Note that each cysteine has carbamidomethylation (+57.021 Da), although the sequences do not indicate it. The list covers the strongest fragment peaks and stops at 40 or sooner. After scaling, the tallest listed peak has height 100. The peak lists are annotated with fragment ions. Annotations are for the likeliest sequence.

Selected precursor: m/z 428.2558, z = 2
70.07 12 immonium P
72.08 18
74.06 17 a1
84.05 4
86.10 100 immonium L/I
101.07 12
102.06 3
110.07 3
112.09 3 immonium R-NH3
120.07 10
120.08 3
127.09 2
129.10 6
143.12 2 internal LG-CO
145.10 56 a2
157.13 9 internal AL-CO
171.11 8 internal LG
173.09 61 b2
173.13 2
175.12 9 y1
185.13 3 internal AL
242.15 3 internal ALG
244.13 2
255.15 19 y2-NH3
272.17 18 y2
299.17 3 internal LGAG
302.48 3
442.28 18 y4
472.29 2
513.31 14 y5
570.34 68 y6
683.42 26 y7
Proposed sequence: TALGAGIPR
Reliability: very high, 99%
Modified residues: none; Chemical formula: C37H66N12O11; Explained intensity: 86%; Cleavages seen: 6 of 8; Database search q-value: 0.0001; Order taken from the database: T1-A2, G6-I7

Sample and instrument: The analysed material came from Microbacterium sp. Peptides were generated by digestion with trypsin. Acquisition was done on Q Exactive HF.